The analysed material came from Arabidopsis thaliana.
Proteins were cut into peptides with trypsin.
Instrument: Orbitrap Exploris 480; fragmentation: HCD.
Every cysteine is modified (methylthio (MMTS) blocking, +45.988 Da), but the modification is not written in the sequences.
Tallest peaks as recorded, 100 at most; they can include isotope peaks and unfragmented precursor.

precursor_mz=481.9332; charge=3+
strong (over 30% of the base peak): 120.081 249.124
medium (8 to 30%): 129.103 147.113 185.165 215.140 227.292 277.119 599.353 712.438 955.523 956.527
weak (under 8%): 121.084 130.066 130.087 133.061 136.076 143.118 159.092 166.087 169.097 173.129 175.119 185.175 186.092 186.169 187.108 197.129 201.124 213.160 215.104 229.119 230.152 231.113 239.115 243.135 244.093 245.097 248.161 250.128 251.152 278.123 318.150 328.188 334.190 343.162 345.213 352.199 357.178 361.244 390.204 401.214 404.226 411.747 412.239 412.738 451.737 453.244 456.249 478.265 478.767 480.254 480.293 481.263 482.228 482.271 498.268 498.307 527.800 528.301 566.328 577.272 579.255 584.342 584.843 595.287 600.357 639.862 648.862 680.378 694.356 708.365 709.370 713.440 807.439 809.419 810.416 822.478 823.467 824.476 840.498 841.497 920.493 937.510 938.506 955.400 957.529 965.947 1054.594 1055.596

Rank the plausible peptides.
FELVDQLTHLTK, probability 0.99

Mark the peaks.
147.113 → y1
248.161 → y2
361.244 → y3
498.307 → y4
599.353 → y5
712.438 → y6
840.498 → y7
955.523 → y8
478.265 → y8++
1054.594 → y9
527.800 → y9++
352.199 → y9+++
584.342 → y10++
648.862 → y11++
277.119 → b2
390.204 → b3
129.103 → y1-H2O
130.087 → y1-NH3
230.152 → y2-H2O
480.293 → y4-H2O
822.478 → y7-H2O
823.467 → y7-NH3
411.747 → y7-H2O++
412.239 → y7-NH3++
937.510 → y8-H2O
639.862 → y11-H2O++
249.124 → a2
185.165 → internal LV-CO
187.108 → internal VD-CO
197.129 → internal LT-H2O
213.160 → internal LV
215.104 → internal VD
215.140 → internal LT
239.115 → internal TH
243.135 → internal EL
244.093 → internal DQ
251.152 → internal HL
328.188 → internal LVD
343.162 → internal VDQ
357.178 → internal DQL
453.244 → internal THLT
456.249 → internal LVDQ
480.254 → internal QLTH
120.081 → immonium F
121.084 → immonium F 13C
186.169 → internal LV-CO 13C
245.097 → internal DQ 13C
250.128 → a2 13C
278.123 → b2 13C
412.738 → y7-NH3++ 13C
478.767 → y8++ 13C
528.301 → y9++ 13C
584.843 → y10++ 13C
600.357 → y5 13C
713.440 → y6 13C
824.476 → y7-NH3 13C
841.497 → y7 13C
938.506 → y8-H2O 13C
956.527 → y8 13C
957.529 → y8 13C2
1055.596 → y9 13C